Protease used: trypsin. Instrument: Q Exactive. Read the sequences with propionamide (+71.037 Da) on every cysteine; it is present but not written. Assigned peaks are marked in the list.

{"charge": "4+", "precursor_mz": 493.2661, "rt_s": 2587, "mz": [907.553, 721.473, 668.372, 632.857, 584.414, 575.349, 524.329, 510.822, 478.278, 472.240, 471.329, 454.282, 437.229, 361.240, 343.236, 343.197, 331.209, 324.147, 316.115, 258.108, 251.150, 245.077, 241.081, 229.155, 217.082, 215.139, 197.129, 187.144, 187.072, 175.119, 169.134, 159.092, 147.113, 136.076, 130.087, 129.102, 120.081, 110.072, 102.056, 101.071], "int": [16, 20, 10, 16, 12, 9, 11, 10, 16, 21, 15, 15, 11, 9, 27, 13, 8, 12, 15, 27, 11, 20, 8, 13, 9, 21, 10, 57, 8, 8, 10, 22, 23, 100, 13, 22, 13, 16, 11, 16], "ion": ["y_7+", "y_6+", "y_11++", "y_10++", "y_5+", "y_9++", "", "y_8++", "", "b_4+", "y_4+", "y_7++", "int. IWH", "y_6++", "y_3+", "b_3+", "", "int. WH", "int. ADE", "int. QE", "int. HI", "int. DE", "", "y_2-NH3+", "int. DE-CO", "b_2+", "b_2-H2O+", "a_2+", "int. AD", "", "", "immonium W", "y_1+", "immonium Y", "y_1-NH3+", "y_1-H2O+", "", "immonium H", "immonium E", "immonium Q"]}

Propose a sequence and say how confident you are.
TIQEYADEIWHIKPVK
Conf.: near certain
Alternatives: none found

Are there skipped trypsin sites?
None.